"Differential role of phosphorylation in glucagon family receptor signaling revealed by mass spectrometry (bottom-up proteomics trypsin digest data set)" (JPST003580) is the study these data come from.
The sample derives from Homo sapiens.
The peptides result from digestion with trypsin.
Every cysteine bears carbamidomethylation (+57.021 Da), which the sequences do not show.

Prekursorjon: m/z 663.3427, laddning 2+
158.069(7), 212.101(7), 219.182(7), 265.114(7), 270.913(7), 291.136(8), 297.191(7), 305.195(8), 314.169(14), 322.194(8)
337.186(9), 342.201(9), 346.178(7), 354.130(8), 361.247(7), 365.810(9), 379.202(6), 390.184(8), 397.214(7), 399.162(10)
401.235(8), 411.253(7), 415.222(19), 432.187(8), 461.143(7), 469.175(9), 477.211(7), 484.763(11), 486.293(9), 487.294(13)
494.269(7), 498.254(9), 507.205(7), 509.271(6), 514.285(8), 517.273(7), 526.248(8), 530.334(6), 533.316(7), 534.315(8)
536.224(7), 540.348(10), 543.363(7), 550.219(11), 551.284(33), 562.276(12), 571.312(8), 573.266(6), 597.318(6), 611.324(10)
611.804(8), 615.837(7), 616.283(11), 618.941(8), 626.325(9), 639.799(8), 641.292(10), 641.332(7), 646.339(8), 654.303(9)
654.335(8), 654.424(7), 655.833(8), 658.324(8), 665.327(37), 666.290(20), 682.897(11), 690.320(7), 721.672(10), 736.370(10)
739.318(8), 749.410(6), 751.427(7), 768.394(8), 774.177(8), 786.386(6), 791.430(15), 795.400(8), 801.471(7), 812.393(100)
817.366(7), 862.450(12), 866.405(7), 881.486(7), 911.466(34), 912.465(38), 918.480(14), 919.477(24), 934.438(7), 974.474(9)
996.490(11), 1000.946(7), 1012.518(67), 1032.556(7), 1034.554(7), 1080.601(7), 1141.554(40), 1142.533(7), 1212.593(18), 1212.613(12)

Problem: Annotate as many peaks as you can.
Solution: y4 551.28 | y5 665.33 | y6 812.39 | y7 911.47 | y8 1012.52 | y9 1141.55 | y10 1212.59 | b3 314.17 | b4 415.22 | b5 514.29 | y8-NH3++ 498.25 | y9-H2O++ 562.28 | b4-H2O 397.21 | a5 486.29 | precursor-H2O++ 654.34 | y7 isotope 912.47

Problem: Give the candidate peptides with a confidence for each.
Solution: LAETVFNFQEK, 99%

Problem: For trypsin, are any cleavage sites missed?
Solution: None were missed.